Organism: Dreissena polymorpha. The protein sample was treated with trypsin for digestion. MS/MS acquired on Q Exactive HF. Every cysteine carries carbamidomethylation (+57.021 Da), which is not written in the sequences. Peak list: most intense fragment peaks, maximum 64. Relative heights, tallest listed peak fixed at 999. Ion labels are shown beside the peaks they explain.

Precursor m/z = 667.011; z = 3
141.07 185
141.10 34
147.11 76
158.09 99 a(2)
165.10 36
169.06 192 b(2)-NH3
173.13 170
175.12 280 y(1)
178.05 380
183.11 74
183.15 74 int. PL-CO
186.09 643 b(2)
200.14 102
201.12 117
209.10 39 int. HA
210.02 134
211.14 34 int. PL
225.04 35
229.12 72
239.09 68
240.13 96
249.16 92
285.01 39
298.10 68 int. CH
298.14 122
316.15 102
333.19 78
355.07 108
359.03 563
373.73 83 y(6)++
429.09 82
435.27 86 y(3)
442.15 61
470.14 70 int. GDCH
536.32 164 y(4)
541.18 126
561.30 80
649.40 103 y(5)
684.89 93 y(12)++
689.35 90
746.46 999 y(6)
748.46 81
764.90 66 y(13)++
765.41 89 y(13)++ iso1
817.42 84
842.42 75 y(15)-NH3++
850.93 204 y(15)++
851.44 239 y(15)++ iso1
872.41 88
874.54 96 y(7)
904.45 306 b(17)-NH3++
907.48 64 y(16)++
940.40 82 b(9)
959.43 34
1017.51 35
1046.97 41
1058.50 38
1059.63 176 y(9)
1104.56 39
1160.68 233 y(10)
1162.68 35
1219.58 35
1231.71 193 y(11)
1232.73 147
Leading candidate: ANIGDCHATGQKPLTFIR (99%)
Formula: C86H139N27O26S
Calculated mass: 1998.0105 Da
Explained intensity: 56%
Protein: alanine transaminase (DPMN_092291, A0A9D4R0U8)
Taxon: Dreissena polymorpha
Stretches of unproven order: A1-N2, G4-D5, G10-Q11, F16-I17